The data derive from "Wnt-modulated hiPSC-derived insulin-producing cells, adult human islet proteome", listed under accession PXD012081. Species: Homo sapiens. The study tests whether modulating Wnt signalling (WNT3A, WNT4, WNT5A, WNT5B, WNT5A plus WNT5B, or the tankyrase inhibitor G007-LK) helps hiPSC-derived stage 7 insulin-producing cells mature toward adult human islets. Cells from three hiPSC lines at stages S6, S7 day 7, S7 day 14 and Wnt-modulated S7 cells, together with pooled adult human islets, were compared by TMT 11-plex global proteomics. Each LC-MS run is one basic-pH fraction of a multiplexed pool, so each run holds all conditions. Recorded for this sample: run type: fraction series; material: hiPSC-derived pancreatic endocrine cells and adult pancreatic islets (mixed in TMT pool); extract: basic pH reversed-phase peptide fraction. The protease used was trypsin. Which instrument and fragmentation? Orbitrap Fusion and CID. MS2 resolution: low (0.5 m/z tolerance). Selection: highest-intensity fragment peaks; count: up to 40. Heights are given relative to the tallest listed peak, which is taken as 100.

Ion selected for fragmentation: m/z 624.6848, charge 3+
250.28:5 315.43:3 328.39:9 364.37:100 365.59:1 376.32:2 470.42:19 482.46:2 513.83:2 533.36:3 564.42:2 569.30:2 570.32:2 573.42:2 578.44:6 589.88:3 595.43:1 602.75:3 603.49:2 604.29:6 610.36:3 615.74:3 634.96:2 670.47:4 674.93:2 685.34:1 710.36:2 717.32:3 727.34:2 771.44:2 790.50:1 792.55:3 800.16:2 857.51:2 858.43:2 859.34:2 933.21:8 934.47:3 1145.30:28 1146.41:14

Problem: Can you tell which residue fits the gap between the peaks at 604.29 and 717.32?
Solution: Difference 113.03, in line with leucine or isoleucine (L/I) (residue mass 113.08).

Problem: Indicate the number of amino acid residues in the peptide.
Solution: Peptide length = 15 residues.

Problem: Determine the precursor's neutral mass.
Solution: Subtract 1.00728 from the m/z and multiply the result by 3: 1871.033 Da.

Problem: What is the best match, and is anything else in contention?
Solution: (+229.16)-LRLDPDSEIATTGVR
Posterior probability: 99%

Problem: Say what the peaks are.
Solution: 250.28 b2^2, 364.37 b4^2, 470.42 b6^2, 533.36 y5, 578.44 b8^2, 604.29 y6, 634.96 b9^2, 670.47 b10^2, 717.32 y7, 727.34 b4, 800.16 b13^2, 933.21 y9, 1145.30 y11, 1146.41 y11 iso1

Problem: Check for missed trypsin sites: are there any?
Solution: 1 in total, after R2.